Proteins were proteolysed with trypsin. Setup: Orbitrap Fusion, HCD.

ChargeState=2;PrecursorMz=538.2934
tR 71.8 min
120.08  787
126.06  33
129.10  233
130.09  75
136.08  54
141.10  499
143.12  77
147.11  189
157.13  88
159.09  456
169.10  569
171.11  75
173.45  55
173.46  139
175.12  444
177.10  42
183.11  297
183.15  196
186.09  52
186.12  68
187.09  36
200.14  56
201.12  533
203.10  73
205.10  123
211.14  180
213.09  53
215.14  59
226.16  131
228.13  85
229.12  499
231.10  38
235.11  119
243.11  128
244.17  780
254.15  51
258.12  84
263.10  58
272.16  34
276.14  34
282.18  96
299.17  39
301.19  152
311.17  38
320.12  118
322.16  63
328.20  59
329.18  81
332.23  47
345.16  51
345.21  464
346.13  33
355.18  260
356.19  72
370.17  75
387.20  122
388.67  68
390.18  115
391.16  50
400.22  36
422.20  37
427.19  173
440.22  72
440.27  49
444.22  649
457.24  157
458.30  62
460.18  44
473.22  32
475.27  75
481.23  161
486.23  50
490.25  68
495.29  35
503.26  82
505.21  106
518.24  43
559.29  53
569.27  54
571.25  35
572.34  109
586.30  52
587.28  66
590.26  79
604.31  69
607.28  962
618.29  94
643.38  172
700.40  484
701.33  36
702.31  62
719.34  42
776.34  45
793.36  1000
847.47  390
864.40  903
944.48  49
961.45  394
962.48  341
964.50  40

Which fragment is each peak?
Imm-F 120.08, y2+ 244.17, a2+ 201.12, b2+ 229.12, y7+ 700.40, y3+ 345.21, y8+ 847.47, y1-H2O+ 129.10, y1+ 147.11, y6+ 643.38, y2-H2O+ 226.16, int. GAN 243.11, int. DFG 320.12, int. FGAN 390.18, y5+ 572.34, b6+ 618.29, int. NIT 329.18, y1-NH3+ 130.09, int. GANI 356.19, y4+ 458.30, b5-H2O+ 486.23, int. DFGA 391.16, y9-H2O+ 944.48, int. ANI 299.17, int. NIT-H2O 311.17, int. ANIT 400.22, int. FGA 276.14

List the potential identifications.
1. IDFGANITPK (confidence 0.99)
Likely also present: IPAWYGPDR [z=2] - y1+ 175.12, b2+ 211.14, b3+ 282.18, y3+ 387.20, y4+ 444.22, y5+ 607.28, y6+ 793.36, y7+ 864.40, y8+ 961.45